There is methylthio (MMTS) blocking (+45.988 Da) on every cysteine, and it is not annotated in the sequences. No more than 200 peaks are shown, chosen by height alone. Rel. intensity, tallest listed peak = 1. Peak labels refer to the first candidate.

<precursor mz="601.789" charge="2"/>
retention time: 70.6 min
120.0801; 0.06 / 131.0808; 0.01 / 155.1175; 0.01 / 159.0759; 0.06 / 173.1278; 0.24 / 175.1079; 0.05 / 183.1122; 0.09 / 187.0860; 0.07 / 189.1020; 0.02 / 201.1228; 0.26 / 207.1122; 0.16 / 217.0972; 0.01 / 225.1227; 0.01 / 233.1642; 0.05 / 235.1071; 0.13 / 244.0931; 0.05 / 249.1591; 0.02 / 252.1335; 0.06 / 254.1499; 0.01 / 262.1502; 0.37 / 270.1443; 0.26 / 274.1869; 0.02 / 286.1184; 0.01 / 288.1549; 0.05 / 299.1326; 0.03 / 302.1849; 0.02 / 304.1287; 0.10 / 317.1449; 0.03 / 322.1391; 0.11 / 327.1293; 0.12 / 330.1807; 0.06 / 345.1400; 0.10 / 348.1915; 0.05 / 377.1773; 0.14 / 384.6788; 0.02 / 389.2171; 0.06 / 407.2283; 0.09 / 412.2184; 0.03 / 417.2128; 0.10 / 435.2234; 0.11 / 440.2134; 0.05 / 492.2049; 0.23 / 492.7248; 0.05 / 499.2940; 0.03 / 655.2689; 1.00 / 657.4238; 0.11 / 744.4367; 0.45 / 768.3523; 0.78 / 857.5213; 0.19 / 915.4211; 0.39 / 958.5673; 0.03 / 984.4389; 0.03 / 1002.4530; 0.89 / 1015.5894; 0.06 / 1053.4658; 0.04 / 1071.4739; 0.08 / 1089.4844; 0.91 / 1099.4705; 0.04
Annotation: 120.0801 immonium F, 173.1278 a2, 183.1122 b2-H2O, 201.1228 b2, 207.1122 internal SF-CO, 217.0972 internal SF-H2O, 235.1071 internal SF, 262.1502 y2, 270.1443 b3-H2O, 288.1549 b3, 304.1287 internal SSF-H2O, 322.1391 internal SSF, 330.1807 internal SFL-H2O, 348.1915 internal SFL, 377.1773 y3, 384.6788 y6^2+, 407.2283 a4, 417.2128 b4-H2O, 435.2234 b4, 492.2049 y4, 492.7248 y8-H2O^2+, 655.2689 y5, 768.3523 y6, 915.4211 y7, 984.4389 y8-H2O, 1002.4530 y8, 1071.4739 y9-H2O, 1089.4844 y9
Best candidate: ISSFLYDDSR
Estimated confidence: secure
Chemical formula: C53H79N13O19
Monoisotopic mass: 1201.5615 Da
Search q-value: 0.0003
Measured neutral mass: 1201.563 Da
Order not shown by the fragments: S9-R10

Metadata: The protein sample was treated with trypsin for digestion. Mass spectrometer: LTQ Orbitrap Elite.